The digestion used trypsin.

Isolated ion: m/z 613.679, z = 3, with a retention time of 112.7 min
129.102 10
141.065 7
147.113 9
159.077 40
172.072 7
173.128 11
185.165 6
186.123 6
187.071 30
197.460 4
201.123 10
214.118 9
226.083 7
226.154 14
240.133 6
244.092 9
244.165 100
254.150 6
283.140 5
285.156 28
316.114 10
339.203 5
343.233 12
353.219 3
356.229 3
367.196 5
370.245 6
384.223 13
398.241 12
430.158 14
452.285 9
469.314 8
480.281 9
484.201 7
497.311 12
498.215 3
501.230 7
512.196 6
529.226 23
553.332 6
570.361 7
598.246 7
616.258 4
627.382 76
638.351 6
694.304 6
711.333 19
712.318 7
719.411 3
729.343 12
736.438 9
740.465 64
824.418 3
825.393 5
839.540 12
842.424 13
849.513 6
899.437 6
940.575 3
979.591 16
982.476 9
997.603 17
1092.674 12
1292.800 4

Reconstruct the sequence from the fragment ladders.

The precursor sits at m/z 613.679 with charge 3+, so the neutral mass is 1838.015 Da.

Here is the y series, read from the C-terminus and starting from water plus a proton (19.018):
y1 147.113: +128.095 = K
y2 244.165: +97.052 = P
y3 343.233: +99.068 = V
y5 570.361: +227.128 = a gap that may be A + R, or L/I + N, or Q + V (this step gives no order)
y6 627.382: +57.021 = G
y7 740.465: +113.083 = L/I
y8 839.540: +99.075 = V
y9 940.575: +101.035 = T
y10 997.603: +57.028 = G
MH+ exceeds the last y ion by 841.42, corresponding to an open gap

b ladder, starting at 1.007 for a proton, read from the N-terminus:
b 187.071: +186.064 = a gap that may be W, or A + D, or E + G (this step gives no order)
b 316.114: +129.043 = E
b 430.158: +114.044 = N
b 529.226: +99.068 = V
b 616.258: +87.032 = S
b 729.343: +113.085 = L/I
b 842.424: +113.081 = L/I

Combined: [186.064]ENVSLLGTVLG[227.128]VPK. These steps give only the mass of each gap. Read L as L or I.

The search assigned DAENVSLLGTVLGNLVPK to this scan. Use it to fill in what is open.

186.064: DA, 186.064 by calculation
227.128: NL, 227.127 by calculation
Whole peptide: calculated 1838.015 Da, measured 1838.015.

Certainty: 99%
Fragment matches: y1-H2O 129.102 | y1 147.113 | a2 159.077 | int GN 172.072 | int SL-CO 173.128 | int NV-CO 186.123 | b2 187.071 | int SL 201.123 | int NV 214.118 | int EN-H2O 226.083 | y2-H2O 226.154 | int EN 244.092 | y2 244.165 | int LGN 285.156 | b3 316.114 | y3 343.233 | int VLGN 384.223 | int LGNL 398.241 | b4 430.158 | a5 501.230 | b5-NH3 512.196 | b5 529.226 | y5-NH3 553.332 | y5 570.361 | b6-H2O 598.246 | b6 616.258 | y6 627.382 | b7-H2O 711.333 | b7-NH3 712.318 | b7 729.343 | y7 740.465 | b8-H2O 824.418 | b8-NH3 825.393 | y8 839.540 | b8 842.424 | y9 940.575 | y10-H2O 979.591 | b10-H2O 982.476 | y10 997.603 | y11-H2O 1092.674 | y13-H2O 1292.800